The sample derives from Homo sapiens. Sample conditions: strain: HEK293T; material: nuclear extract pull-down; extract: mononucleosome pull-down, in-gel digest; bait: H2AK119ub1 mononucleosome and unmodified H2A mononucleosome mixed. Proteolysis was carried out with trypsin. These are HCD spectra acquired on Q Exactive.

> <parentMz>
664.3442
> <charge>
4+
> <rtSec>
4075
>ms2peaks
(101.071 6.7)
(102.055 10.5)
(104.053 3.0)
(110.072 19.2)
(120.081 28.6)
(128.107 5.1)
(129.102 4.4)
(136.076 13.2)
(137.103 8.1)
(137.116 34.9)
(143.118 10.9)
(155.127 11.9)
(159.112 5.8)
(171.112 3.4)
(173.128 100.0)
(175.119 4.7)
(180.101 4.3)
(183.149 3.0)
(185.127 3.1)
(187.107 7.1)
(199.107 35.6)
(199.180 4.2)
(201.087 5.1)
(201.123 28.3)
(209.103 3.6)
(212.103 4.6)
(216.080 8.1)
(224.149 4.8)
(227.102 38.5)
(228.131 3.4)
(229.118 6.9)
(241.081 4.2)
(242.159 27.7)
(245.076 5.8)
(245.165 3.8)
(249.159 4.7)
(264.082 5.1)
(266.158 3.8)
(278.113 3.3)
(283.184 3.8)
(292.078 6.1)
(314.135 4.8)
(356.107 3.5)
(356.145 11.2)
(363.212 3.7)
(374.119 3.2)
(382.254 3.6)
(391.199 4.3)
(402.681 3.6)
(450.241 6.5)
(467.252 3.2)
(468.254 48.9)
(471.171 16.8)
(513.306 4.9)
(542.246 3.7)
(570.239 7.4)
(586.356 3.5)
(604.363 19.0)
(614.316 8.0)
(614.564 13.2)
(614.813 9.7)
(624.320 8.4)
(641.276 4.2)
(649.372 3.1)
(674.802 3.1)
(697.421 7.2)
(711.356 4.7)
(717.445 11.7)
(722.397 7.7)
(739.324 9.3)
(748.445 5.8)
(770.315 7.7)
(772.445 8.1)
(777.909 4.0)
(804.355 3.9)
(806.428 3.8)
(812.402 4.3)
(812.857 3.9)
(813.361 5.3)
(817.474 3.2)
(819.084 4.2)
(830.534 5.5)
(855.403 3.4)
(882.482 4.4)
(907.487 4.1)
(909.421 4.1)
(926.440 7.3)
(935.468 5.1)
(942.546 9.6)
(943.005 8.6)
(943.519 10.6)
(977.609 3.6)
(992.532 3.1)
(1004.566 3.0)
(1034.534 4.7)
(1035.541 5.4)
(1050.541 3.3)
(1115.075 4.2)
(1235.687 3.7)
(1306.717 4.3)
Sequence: SLPEEDVAEIQHAEEFLIK[Label:13C(6)15N(2)]PESK[Label:13C(6)15N(2)] (99%)
Molecular formula: C105[13C]12H184N24[15N]4O41; Calculated mass: 2653.3458 Da; Share of listed intensity explained: 55%; Bond coverage: 13 of 22; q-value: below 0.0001
Fragment assignments: 155.127 = y1, 242.159 = y2, 468.254 = y4, 604.363 = y5, 717.445 = y6, 830.534 = y7, 1235.687 = y10, 1306.717 = y11, 722.397 = y12++, 907.487 = y15++, 943.005 = y16++, 992.532 = y17++, 614.316 = y21++++, 201.123 = b2, 137.116 = y1-H2O, 224.149 = y2-H2O, 450.241 = y4-H2O, 586.356 = y5-H2O, 777.909 = y13-NH3++, 173.128 = a2, 314.135 = internal PES, 356.107 = internal EED-H2O, 356.145 = internal PEE, 363.212 = internal K[Label:13C(6)15N(2)]PE, 374.119 = internal EED, 471.171 = internal PEED, 570.239 = internal PEEDV, 641.276 = internal PEEDVA, 101.071 = imm Q, 102.055 = imm E, 110.072 = imm H, 120.081 = imm F, 614.564 = y21++++ M+1, 614.813 = y21++++ M+2